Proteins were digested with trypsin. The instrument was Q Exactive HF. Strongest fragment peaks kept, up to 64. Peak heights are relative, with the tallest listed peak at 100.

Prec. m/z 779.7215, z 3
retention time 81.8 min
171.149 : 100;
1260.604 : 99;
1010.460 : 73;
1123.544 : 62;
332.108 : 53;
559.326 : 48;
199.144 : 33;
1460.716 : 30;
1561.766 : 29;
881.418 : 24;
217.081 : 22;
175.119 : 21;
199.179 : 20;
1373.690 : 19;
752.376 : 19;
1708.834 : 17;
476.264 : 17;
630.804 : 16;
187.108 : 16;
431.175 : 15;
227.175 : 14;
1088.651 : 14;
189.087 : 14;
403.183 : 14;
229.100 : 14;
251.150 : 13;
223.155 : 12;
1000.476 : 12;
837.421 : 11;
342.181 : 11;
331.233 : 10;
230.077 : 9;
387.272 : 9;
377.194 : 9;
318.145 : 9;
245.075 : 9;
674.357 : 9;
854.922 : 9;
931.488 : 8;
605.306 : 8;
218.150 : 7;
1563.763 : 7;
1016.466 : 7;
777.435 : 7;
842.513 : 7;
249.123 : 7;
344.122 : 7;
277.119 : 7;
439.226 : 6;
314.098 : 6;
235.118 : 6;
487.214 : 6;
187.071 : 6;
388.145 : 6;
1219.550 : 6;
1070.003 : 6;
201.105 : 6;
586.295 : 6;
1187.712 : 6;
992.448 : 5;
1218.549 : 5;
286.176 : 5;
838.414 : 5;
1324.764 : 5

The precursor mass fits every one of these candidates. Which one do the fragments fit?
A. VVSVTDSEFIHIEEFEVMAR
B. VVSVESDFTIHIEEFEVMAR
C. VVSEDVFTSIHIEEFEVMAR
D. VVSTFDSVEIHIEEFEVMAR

Selected: C, VVSEDVFTSIHIEEFEVMAR. Matched b and y fragment ions: 14 for A, 14 for B, 18 for C and 14 for D.

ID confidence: confident, 99%
Explained peaks:
a2 171.15
y10 1260.60
y8 1010.46
y9 1123.54
internal-SED 332.11
b2 199.14
y12 1460.72
y13 1561.77
y7 881.42
internal-SE 217.08
y1 175.12
y11 1373.69
y6 752.38
y14 1708.83
y4 476.26
y10++ 630.80
internal-VS 187.11
internal-VSED 431.18
internal-TS 189.09
internal-IH 251.15
internal-IH-CO 223.16
y3 377.19
internal-ED 245.08
y14++ 854.92
y5 605.31
internal-FT 249.12
internal-EF 277.12
internal-TSIH 439.23
internal-SED-H2O 314.10
y18++ 1070.00
y8-H2O 992.45
b3 286.18